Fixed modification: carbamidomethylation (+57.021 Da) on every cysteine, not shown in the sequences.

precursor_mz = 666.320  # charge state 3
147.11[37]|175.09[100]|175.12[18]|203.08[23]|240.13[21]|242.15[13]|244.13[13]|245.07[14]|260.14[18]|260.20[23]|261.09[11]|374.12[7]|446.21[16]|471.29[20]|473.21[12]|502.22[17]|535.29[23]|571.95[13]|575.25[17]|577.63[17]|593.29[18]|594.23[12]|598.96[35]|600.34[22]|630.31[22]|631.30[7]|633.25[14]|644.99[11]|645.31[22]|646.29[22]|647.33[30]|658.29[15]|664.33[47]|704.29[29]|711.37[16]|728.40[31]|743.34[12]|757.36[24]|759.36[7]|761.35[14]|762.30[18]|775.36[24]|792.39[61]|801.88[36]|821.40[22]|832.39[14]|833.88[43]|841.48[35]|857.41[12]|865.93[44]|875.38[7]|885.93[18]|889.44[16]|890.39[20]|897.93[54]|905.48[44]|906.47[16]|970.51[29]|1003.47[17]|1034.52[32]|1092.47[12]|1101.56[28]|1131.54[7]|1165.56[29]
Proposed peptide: AMKDEEKMEIQEM[Oxidation]QLK - uncertain; or AMKDEEKMELQEM[Oxidation]QLK - uncertain
I/L variants: identical fragment masses.
Peaks accounted for (first sequence):
- 147.11: y1+
- 175.09: a2+
- 203.08: b2+
- 242.15: int. IQ
- 244.13: int. KD
- 245.07: int. DE
- 260.14: int. MK
- 260.20: y2+
- 261.09: int. ME
- 374.12: int. DEE
- 446.21: b4+
- 471.29: y4-CH4SO+
- 473.21: b8-H2O++
- 535.29: y4+
- 575.25: b5+
- 598.96: y14+++
- 600.34: y5-CH4SO+
- 644.99: parent-CH4SO+++
- 647.33: y10++
- 664.33: y5+
- 704.29: b6+
- 728.40: y6-CH4SO+
- 775.36: y6-NH3+
- 792.39: y6+
- 801.88: y13-CH4SO++
- 832.39: b7+
- 833.88: y13++
- 841.48: y7-CH4SO+
- 865.93: y14-CH4SO++
- 897.93: y14++
- 905.48: y7+
- 1034.52: y8+
- 1092.47: b9+
- 1101.56: y9-CH4SO+
- 1165.56: y9+

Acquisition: Sample: Homo sapiens. Sample conditions: material: saphenous vein tissue; clinical group: normal saphenous vein; extract: 4 M guanidine hydrochloride extract. Digested with trypsin. Dissociation method: HCD.